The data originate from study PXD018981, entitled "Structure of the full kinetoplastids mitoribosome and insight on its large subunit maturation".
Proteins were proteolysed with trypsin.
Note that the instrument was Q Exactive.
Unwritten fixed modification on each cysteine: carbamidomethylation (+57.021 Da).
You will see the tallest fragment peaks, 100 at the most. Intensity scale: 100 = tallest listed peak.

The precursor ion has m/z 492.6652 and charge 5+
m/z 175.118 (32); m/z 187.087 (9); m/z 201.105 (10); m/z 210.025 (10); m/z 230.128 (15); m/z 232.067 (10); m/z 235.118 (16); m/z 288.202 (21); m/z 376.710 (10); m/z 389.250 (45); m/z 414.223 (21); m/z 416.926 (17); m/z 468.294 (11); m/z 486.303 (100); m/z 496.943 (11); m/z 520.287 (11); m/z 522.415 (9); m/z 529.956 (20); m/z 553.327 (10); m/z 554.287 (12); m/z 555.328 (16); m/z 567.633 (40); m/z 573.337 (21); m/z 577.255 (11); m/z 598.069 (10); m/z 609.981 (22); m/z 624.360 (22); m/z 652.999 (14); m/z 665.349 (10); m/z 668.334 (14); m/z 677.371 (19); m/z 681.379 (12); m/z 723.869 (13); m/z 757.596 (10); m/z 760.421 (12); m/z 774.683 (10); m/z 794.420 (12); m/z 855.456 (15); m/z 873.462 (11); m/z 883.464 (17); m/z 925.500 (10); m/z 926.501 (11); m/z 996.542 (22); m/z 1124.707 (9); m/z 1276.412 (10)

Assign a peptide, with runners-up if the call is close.
AWRPLQMLKPMPHNWSPTLR, near certain

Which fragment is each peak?
175.118 is y(1)+ | 230.128 is a(2)+ | 235.118 is internal PH | 288.202 is y(2)+ | 376.710 is b(6)++ | 389.250 is y(3)+ | 414.223 is b(3)+ | 468.294 is y(4)-H2O+ | 486.303 is y(4)+ | 553.327 is internal WRPL | 554.287 is y(9)++ | 555.328 is y(5)-H2O+ | 567.633 is b(14)+++ | 573.337 is y(5)+ | 577.255 is internal PMPHN | 624.360 is b(5)+ | 668.334 is y(11)++ | 723.869 is y(12)-NH3++ | 873.462 is y(7)+ | 883.464 is b(7)+ | 996.542 is b(8)+

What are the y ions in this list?
y1, y2, y3, y4, y5, y7, y9 and y11.

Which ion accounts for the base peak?
The ion y(4)+ accounts for m/z 486.303: the last 4 residues (PTLR), charge 1+.

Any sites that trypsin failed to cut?
Count: 0.

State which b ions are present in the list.
b3, b5, b6, b7, b8 and b14.